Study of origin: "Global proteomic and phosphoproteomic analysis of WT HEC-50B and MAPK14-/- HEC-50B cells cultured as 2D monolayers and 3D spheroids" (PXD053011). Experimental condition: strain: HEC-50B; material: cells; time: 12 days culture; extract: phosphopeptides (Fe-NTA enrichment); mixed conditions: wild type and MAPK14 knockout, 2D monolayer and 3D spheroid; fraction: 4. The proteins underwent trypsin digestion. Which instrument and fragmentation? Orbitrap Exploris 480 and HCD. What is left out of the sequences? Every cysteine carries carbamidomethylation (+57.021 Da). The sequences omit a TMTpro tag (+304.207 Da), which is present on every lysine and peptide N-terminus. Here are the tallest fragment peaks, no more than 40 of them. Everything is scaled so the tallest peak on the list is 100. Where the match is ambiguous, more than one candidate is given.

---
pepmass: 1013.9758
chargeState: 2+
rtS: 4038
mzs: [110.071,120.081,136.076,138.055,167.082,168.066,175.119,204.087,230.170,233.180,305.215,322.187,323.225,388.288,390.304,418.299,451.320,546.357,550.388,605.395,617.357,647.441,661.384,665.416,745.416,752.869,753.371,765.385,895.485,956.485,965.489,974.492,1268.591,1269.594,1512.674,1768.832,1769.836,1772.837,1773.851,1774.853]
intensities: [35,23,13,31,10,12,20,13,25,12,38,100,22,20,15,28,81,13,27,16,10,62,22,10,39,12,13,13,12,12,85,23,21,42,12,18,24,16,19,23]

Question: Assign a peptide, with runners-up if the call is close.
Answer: LQDSFAS[Phospho]ETNLDFR
Probability correct: 0.90
Other possibilities: LQDS[Phospho]FASETNLDFR, probability 0.10
The site of the modification is ambiguous.

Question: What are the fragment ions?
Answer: imm F at 120.081; y1 at 175.119; cleaved tag at 305.215; y2 at 322.187; a1 at 390.304; b1 at 418.299; b2 at 546.357; b3 at 661.384; y6 at 765.385; b5 at 895.485; y11-H3PO4 at 1268.591

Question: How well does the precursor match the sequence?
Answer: The error is +0.1 ppm relative to the theoretical m/z of 1013.9757.

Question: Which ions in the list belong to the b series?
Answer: b1, b2, b3 and b5.

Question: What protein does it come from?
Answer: Nuclear pore complex protein Nup205 (NUP205, Q92621), residues 1936 to 1949.